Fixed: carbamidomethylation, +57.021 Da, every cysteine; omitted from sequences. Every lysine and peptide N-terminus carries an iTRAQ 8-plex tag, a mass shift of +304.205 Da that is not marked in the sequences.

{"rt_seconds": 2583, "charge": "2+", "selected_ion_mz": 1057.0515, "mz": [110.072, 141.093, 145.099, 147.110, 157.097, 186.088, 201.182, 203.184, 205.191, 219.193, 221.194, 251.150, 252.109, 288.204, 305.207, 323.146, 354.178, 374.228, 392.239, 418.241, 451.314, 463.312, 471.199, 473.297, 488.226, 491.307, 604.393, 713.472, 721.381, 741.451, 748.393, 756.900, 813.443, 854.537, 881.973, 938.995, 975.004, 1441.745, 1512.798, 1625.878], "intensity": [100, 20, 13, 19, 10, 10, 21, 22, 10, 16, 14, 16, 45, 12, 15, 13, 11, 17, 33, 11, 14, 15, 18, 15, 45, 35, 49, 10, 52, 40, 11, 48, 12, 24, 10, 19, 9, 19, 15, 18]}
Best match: SVLHLTQENDALHNAF (confidence 99%)
Share of listed intensity explained: 73%; Cleavages seen: 10 of 15; Measured neutral mass: 2112.088 Da
Fragment matches: Imm-H 110.072 | int. NA 186.088 | int. LH 251.150 | int. HN 252.109 | int. HNA 323.146 | b1 392.239 | a2 463.312 | y4-17 471.199 | b2-18 473.297 | y4 488.226 | b2 491.307 | b3 604.393 | b10(2+) 721.381 | b4 741.451 | b11-17(2+) 748.393 | b11(2+) 756.900 | b12(2+) 813.443 | b5 854.537 | b13(2+) 881.973 | b14(2+) 938.995 | b10 1441.745 | b11 1512.798 | b12 1625.878

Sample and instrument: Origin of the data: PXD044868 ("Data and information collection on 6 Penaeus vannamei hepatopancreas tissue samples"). Sample organism: Penaeus vannamei. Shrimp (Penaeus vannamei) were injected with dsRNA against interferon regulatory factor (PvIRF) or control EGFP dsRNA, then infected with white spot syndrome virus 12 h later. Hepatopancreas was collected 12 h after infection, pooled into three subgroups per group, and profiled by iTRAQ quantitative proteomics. The sample: material: hepatopancreas; treatment: white spot syndrome virus infection; time: 12 h post infection. The protease used was trypsin. The instrument was Q Exactive HF.